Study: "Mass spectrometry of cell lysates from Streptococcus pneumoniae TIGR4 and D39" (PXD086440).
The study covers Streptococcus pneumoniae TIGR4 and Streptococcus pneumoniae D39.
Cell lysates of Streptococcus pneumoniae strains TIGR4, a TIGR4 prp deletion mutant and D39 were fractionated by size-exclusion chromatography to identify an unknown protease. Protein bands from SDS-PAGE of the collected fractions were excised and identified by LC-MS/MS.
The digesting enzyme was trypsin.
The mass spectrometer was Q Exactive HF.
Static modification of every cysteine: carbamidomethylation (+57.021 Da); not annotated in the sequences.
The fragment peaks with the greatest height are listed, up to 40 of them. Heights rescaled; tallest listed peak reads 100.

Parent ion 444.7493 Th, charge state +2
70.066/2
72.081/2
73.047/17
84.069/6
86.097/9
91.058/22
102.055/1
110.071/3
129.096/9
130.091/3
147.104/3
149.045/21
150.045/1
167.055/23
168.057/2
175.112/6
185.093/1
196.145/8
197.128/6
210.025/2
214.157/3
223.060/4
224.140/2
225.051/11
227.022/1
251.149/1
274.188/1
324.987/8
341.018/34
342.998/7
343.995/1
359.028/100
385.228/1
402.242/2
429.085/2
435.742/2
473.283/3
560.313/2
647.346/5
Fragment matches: y2 +VR at 274.19 | y3 +Q at 402.24 | y4 +A at 473.28 | y5 +S at 560.31 | y6 +S at 647.35 | b2-H2O at 224.14 | a2 at 214.16 | parent-H2O^2+ at 435.74 | Imm-V at 72.08 | Imm-L/I at 86.10
Match: QLSSAQVR [90%]
Calculated monoisotopic mass: 887.4825 Da
Matched intensity: 9%
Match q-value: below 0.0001
Protein: Alanine--tRNA ligase (alaS, Q04JW5)
Protein's organism: Streptococcus pneumoniae
Precursor neutral mass: 887.484 Da
Stretches of unproven order: Q1-L2, V7-R8